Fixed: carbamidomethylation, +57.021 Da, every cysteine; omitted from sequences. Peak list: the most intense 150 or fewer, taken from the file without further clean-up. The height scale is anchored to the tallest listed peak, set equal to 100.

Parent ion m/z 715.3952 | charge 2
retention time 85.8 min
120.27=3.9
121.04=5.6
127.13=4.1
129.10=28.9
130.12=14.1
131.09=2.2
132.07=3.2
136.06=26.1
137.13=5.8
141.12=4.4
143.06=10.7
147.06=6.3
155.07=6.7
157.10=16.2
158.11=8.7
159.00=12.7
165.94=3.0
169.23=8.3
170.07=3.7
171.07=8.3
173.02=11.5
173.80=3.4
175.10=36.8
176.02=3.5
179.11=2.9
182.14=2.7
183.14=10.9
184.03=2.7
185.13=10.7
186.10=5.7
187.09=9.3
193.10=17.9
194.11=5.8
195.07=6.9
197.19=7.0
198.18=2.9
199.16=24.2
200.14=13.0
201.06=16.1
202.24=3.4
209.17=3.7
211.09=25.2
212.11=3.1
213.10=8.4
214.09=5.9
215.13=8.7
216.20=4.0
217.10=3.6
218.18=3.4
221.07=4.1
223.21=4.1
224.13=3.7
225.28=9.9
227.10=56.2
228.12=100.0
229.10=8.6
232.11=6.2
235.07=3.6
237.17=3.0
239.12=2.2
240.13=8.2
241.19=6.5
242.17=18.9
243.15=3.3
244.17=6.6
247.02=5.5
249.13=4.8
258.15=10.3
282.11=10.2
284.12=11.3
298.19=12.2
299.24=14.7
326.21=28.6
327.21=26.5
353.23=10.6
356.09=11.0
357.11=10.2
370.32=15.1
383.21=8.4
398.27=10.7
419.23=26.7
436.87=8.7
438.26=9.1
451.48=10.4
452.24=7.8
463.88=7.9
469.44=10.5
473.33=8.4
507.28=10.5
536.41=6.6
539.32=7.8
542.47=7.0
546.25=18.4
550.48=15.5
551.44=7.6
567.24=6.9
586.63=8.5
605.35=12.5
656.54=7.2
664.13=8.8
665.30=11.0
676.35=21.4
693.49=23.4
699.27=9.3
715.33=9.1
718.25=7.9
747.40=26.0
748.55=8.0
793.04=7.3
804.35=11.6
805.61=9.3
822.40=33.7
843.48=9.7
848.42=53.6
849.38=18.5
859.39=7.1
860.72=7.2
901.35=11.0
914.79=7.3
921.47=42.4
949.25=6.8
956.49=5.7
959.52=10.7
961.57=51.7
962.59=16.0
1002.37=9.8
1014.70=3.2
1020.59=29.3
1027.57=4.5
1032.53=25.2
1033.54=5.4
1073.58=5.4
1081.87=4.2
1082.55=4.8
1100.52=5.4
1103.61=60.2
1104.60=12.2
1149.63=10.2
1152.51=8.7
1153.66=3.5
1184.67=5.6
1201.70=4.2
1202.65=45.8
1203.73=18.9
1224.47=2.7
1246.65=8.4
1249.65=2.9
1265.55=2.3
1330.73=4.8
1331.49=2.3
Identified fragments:
mz,ion
157.10,y1-H2O
175.10,y1
211.09,b2-NH3
228.12,b2
299.24,a3
327.21,b3
370.32,a4
398.27,b4
419.23,y3
605.35,y5
665.30,b7-H2O
676.35,y6
747.40,y7
748.55,y7 13C
848.42,y8
849.38,y8 13C
961.57,y9
962.59,y9 13C
1032.53,y10
1033.54,y10 13C
1103.61,y11
1104.60,y11 13C
1184.67,y12-H2O
1202.65,y12
1203.73,y12 13C
1330.73,y13
Best candidate: VQVAAITAAADMLR
Chance of being right: 99%
Formula: C61H108N18O19S
Error: -0.0 ppm
Share of listed intensity explained: 37%
Cleavages seen: 11 of 13
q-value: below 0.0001
Species: Mycolicibacterium smegmatis
Neutral mass: 1428.776 Da

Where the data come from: Species sampled: Mycolicibacterium smegmatis. Recorded for this sample: material: whole cells; medium: Middlebrook 7H9; time: mid-exponential phase (OD600 0.8); genotype: wild type. Digestion protease: trypsin. What were the spectra measured on? Orbitrap Fusion. Fragment masses are of low resolution, good to about 0.5 m/z.